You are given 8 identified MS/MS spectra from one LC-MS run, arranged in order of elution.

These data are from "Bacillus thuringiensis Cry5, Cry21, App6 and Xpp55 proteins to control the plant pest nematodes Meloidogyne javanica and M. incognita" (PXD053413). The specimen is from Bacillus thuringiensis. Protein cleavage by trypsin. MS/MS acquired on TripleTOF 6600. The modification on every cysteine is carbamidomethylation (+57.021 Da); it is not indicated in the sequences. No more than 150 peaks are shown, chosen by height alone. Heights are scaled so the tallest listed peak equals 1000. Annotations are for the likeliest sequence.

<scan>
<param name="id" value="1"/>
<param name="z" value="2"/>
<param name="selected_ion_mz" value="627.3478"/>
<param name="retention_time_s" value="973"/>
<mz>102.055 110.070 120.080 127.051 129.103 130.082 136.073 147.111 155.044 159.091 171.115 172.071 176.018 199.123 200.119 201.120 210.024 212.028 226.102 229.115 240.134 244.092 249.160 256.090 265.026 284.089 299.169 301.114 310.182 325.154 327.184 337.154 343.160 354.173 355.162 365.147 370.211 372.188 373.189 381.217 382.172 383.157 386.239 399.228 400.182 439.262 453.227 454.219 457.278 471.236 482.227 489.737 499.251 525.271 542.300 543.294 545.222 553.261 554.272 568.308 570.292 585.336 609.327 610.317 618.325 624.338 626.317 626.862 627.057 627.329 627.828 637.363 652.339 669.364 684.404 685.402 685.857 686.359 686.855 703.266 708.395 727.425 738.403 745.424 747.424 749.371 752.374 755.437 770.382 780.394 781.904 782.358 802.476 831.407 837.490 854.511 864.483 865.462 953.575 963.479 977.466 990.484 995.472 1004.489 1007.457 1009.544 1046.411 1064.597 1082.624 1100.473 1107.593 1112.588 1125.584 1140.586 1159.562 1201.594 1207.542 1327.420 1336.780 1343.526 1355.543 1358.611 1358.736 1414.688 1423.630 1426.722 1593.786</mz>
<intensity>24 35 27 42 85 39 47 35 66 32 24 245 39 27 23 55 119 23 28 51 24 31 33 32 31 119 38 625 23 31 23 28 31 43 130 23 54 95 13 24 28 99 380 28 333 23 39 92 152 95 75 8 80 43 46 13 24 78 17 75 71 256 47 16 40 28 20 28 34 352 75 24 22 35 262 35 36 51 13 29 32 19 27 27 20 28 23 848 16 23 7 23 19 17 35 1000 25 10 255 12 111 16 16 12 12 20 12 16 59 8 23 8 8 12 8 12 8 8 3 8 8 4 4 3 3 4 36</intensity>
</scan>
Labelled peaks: 102.055 -> imm. E | 129.103 -> y1-H2O | 147.111 -> y1 | 155.044 -> b2-NH3 | 172.071 -> b2 | 201.120 -> y2-NH3 | 240.134 -> int(APA) | 244.092 -> int(NE) | 284.089 -> b3-NH3 | 299.169 -> int(AVQ) | 301.114 -> b3 | 343.160 -> int(NEV) | 370.211 -> int(AVQA) | 372.188 -> a4 | 373.189 -> a4 iso1 | 382.172 -> b4-H2O | 383.157 -> b4-NH3 | 386.239 -> y4 | 400.182 -> b4 | 457.278 -> y5 | 482.227 -> b5-NH3 | 499.251 -> b5 | 553.261 -> b6-NH3 | 568.308 -> y6-NH3 | 570.292 -> b6 | 585.336 -> y6 | 652.339 -> b7-NH3 | 669.364 -> b7 | 684.404 -> y7 | 685.402 -> y7 iso1 | 755.437 -> y8 | 780.394 -> b8-NH3 | 837.490 -> y9-NH3 | 854.511 -> y9 | 953.575 -> y10 | 1064.597 -> y11-H2O | 1082.624 -> y11 | 1107.593 -> b12
Sequence: GNEVVAVQAPAAK, probability 0.99
Cleavages seen: 9 of 12
Stretches of unproven order: G1-N2, P10-A12

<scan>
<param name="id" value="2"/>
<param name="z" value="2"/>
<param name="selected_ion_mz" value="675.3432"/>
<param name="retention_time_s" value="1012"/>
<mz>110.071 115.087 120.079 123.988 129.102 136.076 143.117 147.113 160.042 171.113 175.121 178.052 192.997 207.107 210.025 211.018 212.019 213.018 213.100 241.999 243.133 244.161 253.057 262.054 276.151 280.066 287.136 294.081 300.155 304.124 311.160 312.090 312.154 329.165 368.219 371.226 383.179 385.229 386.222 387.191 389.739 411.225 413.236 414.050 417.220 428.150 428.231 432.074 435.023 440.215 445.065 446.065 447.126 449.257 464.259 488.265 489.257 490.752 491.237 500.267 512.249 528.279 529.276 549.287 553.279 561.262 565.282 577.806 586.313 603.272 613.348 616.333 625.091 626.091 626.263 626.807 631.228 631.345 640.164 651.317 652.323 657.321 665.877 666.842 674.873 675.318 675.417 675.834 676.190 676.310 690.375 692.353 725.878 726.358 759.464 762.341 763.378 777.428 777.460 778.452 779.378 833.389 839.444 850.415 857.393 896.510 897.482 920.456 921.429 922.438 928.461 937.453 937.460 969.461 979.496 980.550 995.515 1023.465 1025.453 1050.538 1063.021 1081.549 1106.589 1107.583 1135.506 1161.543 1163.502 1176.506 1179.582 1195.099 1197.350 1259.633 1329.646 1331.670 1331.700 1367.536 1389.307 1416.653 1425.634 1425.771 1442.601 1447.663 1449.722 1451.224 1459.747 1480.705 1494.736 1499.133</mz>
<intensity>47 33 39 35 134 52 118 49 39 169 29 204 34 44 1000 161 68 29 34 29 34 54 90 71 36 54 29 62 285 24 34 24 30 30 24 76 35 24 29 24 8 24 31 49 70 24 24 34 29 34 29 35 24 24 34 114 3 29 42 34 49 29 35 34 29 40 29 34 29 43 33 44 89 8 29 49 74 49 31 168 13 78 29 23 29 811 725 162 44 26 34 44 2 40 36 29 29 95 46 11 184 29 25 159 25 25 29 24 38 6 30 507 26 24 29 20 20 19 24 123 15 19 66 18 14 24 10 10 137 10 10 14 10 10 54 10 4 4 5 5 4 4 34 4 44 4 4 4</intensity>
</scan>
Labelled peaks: 136.076 -> imm. Y | 143.117 -> a2 | 171.113 -> b2 | 175.121 -> y1 | 287.136 -> int(SAQ) | 300.155 -> b3 | 413.236 -> b4 | 417.220 -> y3 | 488.265 -> y4 | 500.267 -> b5 | 651.317 -> y5 | 652.323 -> y5 iso1 | 666.842 -> precursor-NH3^2 | 762.341 -> y6-NH3 | 779.378 -> y6 | 833.389 -> y7-NH3 | 850.415 -> y7 | 937.453 -> y8 | 1050.538 -> y9 | 1161.543 -> y10-H2O | 1179.582 -> y10
Sequence: AVEISAQYANQR, probability 0.99
Cleavages seen: 9 of 11
Stretches of unproven order: A1-V2, N10-Q11

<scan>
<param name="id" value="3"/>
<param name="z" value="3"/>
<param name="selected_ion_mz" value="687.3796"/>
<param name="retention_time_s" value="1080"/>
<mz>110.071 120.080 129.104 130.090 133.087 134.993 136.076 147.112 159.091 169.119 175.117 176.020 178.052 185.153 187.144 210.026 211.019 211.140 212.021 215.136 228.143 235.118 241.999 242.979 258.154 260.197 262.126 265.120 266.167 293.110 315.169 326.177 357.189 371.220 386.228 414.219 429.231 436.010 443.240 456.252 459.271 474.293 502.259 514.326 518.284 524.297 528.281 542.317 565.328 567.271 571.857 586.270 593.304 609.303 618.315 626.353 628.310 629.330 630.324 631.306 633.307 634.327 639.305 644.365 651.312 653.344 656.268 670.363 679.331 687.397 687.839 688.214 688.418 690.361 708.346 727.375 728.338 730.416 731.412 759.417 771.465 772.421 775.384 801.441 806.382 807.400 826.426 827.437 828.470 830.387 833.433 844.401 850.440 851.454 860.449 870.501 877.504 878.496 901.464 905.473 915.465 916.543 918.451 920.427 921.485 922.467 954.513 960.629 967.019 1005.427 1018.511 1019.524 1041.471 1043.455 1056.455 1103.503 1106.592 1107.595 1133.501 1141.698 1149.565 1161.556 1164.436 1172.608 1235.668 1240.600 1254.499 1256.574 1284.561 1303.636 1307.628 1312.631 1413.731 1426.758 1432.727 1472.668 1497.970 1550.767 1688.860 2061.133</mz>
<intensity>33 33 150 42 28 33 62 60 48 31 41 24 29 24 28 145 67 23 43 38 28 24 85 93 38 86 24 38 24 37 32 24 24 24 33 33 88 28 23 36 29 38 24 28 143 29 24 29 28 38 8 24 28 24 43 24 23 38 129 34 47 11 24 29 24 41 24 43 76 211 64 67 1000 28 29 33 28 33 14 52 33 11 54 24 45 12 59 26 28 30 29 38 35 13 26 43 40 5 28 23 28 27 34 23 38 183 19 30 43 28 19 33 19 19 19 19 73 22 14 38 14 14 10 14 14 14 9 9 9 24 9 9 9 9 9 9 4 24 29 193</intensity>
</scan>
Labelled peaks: 110.071 -> imm. H | 120.080 -> imm. F | 136.076 -> imm. Y | 147.112 -> y1 | 187.144 -> y3^2 | 260.197 -> y2 | 315.169 -> b3 | 528.281 -> b10^2 | 727.375 -> b7 | 730.416 -> y6 | 826.426 -> b8 | 860.449 -> y7-NH3 | 877.504 -> y7 | 954.513 -> b9 | 1106.592 -> y9 | 1107.595 -> y9 iso1 | 1550.767 -> b14
Sequence: KGEVSEPVKTQFGYHIIK, probability 0.90
Cleavages seen: 11 of 17
Stretches of unproven order: K1-E3, V4-P7, G13-Y14

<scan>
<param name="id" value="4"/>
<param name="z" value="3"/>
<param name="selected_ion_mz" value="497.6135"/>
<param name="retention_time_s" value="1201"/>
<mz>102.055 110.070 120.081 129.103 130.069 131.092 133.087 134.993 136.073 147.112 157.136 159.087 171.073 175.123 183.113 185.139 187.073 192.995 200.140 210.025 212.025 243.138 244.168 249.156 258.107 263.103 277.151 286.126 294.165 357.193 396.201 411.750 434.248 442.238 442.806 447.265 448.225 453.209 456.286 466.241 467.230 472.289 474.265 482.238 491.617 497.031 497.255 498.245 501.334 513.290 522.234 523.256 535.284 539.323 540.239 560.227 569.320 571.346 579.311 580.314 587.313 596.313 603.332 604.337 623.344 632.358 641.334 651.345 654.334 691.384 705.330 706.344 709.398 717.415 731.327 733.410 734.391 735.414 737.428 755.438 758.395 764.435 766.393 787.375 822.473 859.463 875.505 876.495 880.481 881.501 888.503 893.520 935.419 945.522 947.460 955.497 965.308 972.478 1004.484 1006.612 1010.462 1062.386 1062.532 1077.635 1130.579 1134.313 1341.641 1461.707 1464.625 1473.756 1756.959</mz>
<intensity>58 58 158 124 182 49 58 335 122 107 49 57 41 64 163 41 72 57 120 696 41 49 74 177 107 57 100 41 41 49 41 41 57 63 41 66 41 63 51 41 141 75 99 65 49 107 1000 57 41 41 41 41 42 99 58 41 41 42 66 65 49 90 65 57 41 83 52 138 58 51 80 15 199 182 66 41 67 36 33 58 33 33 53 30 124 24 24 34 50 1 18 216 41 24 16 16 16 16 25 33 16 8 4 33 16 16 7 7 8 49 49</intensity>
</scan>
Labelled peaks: 102.055 -> imm. E | 110.070 -> imm. H | 129.103 -> y1-H2O | 147.112 -> y1 | 200.140 -> a2 | 244.168 -> y2 | 258.107 -> int(GEA) | 411.750 -> y7^2 | 447.265 -> y8^2 | 466.241 -> int(LNHT) | 467.230 -> b5-H2O | 491.617 -> precursor-H2O^3 | 539.323 -> y10^2 | 596.313 -> y5 | 623.344 -> y12-H2O^2 | 632.358 -> y12^2 | 651.345 -> b7-H2O | 691.384 -> y6-H2O | 709.398 -> y6 | 764.435 -> b8-H2O | 822.473 -> y7 | 875.505 -> y8-H2O | 876.495 -> y8-NH3 | 893.520 -> y8 | 1006.612 -> y9 | 1077.635 -> y10
Sequence: QVGEAIAILNHTPK, probability 0.99
Cleavages seen: 9 of 13
Stretches of unproven order: Q1-V2, G3-E4, N10-T12

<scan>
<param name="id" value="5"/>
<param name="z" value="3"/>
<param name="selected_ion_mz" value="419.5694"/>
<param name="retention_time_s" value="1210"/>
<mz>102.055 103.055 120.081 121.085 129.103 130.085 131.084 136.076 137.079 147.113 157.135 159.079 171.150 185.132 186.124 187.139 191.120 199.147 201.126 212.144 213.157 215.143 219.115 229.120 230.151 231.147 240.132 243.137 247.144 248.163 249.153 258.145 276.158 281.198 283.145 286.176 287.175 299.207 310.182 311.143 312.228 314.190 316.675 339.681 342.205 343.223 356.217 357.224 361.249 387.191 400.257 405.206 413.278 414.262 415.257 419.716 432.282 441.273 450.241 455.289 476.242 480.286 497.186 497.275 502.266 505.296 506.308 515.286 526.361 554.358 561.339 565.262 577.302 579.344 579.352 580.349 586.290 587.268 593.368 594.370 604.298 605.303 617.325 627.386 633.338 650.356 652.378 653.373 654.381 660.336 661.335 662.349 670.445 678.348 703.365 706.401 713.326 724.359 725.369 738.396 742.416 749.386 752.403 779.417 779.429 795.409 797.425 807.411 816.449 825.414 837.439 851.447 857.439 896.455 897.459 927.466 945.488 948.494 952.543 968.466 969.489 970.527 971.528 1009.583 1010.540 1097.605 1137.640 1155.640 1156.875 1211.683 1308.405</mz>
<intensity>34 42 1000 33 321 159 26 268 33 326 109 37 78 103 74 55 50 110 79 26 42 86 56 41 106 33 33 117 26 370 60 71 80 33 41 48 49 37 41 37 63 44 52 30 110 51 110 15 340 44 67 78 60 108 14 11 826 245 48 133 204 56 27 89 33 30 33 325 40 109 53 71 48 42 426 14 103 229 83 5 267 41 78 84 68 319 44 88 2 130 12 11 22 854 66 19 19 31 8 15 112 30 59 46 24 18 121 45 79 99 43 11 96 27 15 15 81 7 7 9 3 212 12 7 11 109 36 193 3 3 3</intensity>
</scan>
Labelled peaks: 120.081 -> imm. F | 121.085 -> imm. F iso1 | 129.103 -> y1-H2O | 130.085 -> y1-NH3 | 131.084 -> a2 | 136.076 -> imm. Y | 137.079 -> imm. Y iso1 | 147.113 -> y1 | 159.079 -> b2 | 186.124 -> int(GK) | 191.120 -> int(FA-CO) | 201.126 -> int(LD-CO) | 219.115 -> int(FA) | 229.120 -> int(LD) | 230.151 -> y2-H2O | 248.163 -> y2 | 258.145 -> b5^2 | 286.176 -> int(ALT) | 287.175 -> b3 | 299.207 -> int(GKL) | 339.681 -> b6^2 | 361.249 -> y3 | 400.257 -> b4 | 415.257 -> y4-NH3 | 432.282 -> y4 | 497.275 -> b5-H2O | 515.286 -> b5 | 561.339 -> y5-H2O | 579.352 -> y5 | 650.356 -> a6 | 660.336 -> b6-H2O | 661.335 -> b6-H2O iso1 | 678.348 -> b6 | 742.416 -> y6 | 797.425 -> a7 | 807.411 -> b7-H2O | 825.414 -> b7 | 857.439 -> y7 | 896.455 -> b8 | 897.459 -> b8 iso1 | 970.527 -> y8 | 971.528 -> y8 iso1 | 1137.640 -> y10-H2O | 1155.640 -> y10
Sequence: TGKLDYFALTK, probability 0.99
Cleavages seen: 10 of 10
Stretches of unproven order: none

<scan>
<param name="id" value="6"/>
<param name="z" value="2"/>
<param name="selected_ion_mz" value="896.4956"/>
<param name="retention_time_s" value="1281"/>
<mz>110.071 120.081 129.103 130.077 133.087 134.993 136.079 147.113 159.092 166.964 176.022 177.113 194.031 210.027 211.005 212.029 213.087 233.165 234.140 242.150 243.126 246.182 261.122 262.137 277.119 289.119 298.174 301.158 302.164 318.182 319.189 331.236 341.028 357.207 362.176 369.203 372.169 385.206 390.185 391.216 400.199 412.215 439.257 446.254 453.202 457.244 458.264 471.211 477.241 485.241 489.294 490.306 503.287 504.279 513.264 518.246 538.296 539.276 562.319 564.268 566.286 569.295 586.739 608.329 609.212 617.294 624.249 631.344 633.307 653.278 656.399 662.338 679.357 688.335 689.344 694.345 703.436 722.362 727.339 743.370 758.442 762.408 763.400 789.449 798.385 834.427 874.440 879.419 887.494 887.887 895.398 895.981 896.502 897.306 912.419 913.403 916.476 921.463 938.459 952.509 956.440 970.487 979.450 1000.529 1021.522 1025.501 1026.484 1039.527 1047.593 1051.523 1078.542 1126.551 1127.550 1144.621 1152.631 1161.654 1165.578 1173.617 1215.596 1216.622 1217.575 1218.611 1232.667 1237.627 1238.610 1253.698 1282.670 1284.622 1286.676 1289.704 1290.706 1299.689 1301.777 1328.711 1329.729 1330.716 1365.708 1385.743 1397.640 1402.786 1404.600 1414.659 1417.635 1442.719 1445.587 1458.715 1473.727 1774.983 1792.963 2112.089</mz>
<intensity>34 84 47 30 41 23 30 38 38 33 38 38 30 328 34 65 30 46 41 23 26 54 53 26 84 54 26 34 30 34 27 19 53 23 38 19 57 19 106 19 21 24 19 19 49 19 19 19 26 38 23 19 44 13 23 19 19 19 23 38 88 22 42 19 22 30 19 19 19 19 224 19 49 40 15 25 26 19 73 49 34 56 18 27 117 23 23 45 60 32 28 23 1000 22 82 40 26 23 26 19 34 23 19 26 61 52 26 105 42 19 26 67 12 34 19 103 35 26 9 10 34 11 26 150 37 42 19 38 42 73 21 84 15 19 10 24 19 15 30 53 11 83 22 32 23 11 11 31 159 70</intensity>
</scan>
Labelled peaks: 120.081 -> imm. F | 129.103 -> y1-H2O | 147.113 -> y1 | 246.182 -> y2 | 277.119 -> b2 | 489.294 -> y4 | 503.287 -> b4 | 631.344 -> b5 | 703.436 -> y6 | 758.442 -> y14^2 | 887.494 -> precursor-H2O^2 | 896.502 -> precursor^2 | 1047.593 -> y10 | 1144.621 -> y11-NH3 | 1161.654 -> y11 | 1286.676 -> b12-NH3 | 1289.704 -> y12 | 1290.706 -> y12 iso1 | 1385.743 -> y13-NH3 | 1402.786 -> y13
Sequence: EFLLQNSGSLTIKDVK, probability 0.99
Cleavages seen: 9 of 15
Stretches of unproven order: E1-F2, S7-L10, T11-I12, K13-D14

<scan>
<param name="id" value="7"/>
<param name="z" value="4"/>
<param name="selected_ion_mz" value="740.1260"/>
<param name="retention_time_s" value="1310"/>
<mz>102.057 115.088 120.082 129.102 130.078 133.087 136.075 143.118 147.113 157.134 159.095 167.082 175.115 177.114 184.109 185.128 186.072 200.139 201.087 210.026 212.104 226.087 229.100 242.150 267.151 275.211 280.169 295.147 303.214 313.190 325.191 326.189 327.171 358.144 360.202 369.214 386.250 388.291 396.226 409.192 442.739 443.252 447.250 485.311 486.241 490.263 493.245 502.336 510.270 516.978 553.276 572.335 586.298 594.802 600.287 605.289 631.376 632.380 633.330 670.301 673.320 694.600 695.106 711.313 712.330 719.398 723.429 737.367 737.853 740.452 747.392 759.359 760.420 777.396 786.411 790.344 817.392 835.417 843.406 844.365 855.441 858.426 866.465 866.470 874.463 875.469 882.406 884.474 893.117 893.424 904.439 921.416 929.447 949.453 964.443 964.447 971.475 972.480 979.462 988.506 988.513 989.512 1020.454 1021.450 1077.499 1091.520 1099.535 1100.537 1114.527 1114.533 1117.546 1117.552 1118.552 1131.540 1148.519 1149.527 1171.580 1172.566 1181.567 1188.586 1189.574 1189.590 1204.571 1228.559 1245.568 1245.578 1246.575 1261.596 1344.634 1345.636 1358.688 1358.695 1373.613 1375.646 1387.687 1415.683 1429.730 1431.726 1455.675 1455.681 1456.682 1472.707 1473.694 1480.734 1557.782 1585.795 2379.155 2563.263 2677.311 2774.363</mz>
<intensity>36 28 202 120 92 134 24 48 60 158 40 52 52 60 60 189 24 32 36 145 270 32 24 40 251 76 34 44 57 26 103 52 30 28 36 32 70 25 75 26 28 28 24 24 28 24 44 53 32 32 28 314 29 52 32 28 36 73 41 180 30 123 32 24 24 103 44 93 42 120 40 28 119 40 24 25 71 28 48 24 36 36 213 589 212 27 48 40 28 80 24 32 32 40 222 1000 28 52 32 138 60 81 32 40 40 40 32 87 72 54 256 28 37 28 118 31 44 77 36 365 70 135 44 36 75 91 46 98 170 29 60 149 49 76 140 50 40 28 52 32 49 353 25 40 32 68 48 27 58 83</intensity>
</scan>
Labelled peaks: 120.082 -> imm. F | 129.102 -> y1-H2O | 147.113 -> y1 | 157.134 -> a2 | 185.128 -> b2 | 242.150 -> int(AGI) | 275.211 -> y2 | 388.291 -> y3 | 396.226 -> b4 | 485.311 -> y4-NH3 | 486.241 -> y8-NH3^2 | 502.336 -> y4 | 510.270 -> y14^3 | 594.802 -> y10^2 | 631.376 -> y5 | 760.420 -> y6 | 874.463 -> y7 | 875.469 -> y7 iso1 | 971.475 -> y8-NH3 | 988.506 -> y8 | 989.512 -> y8 iso1 | 1099.535 -> b21^2 | 1117.546 -> y9 | 1118.552 -> y9 iso1 | 1188.586 -> y10 | 1189.574 -> y21^2 | 1189.590 -> y10 iso1 | 1358.688 -> y12 | 1429.730 -> y13
Sequence: IAPNLANFADRDMVAGIAENNEENLKK, probability 0.99
Cleavages seen: 16 of 26
Stretches of unproven order: I1-A2, P3-N4, L5-A6, N7-M13, G16-I17

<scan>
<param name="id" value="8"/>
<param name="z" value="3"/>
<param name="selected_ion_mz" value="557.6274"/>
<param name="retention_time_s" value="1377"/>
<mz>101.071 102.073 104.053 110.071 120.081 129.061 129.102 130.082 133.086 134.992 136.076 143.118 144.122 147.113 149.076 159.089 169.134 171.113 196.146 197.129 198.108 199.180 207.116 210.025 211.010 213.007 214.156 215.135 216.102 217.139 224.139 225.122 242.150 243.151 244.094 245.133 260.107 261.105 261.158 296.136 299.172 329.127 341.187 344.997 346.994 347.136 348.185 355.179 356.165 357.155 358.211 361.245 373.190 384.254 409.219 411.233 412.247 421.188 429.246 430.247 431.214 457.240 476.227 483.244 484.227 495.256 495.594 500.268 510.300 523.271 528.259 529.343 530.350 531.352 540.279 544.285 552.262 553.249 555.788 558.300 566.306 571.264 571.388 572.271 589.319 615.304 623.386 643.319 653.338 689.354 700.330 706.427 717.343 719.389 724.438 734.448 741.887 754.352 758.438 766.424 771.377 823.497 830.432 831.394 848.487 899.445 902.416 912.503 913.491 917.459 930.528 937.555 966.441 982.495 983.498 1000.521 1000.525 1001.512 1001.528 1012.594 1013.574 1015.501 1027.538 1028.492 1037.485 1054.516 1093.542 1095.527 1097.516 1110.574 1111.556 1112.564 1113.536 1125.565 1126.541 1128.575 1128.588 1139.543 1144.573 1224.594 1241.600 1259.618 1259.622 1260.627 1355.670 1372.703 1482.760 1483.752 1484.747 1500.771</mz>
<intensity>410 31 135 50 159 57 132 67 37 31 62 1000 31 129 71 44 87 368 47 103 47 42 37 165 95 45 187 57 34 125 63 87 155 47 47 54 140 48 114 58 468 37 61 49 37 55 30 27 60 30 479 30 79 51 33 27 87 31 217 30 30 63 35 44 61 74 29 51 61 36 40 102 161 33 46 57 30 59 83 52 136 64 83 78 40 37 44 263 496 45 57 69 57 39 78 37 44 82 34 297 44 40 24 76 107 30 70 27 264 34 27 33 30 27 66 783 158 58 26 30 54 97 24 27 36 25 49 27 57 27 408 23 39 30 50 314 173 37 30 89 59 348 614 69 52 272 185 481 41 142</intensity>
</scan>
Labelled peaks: 101.071 -> imm. Q | 104.053 -> imm. M | 110.071 -> imm. H | 120.081 -> imm. F | 129.102 -> y1-H2O | 143.118 -> a2 | 144.122 -> a2 iso1 | 147.113 -> y1 | 171.113 -> b2 | 214.156 -> int(IQ-CO) | 217.139 -> int(IM-CO) | 242.150 -> int(IQ) | 243.151 -> int(IQ) iso1 | 245.133 -> int(IM) | 260.107 -> int(MQ) | 261.158 -> y2 | 296.136 -> int(SHA) | 299.172 -> b3 | 341.187 -> y3-NH3 | 358.211 -> y3 | 373.190 -> int(QIM) | 409.219 -> int(LSHA) | 411.233 -> y4-H2O | 429.246 -> y4 | 430.247 -> y4 iso1 | 555.788 -> y10-H2O^2 | 566.306 -> y5 | 653.338 -> y6 | 741.887 -> y13-H2O^2 | 766.424 -> y7 | 913.491 -> y8 | 983.498 -> y9-NH3 | 1000.521 -> y9 | 1000.525 -> b9-H2O | 1001.512 -> b9-NH3 | 1001.528 -> b9-H2O iso1 | 1110.574 -> y10-H2O | 1111.556 -> y10-NH3 | 1112.564 -> y10-NH3 iso1 | 1128.575 -> y10 | 1259.622 -> y11 | 1260.627 -> y11 iso1 | 1355.670 -> y12-NH3 | 1372.703 -> y12 | 1482.760 -> y13-H2O | 1483.752 -> y13-NH3 | 1484.747 -> y13-NH3 iso1 | 1500.771 -> y13
Sequence: GIQIMQSFLSHAPNK, probability 0.99
Cleavages seen: 13 of 14
Stretches of unproven order: G1-I2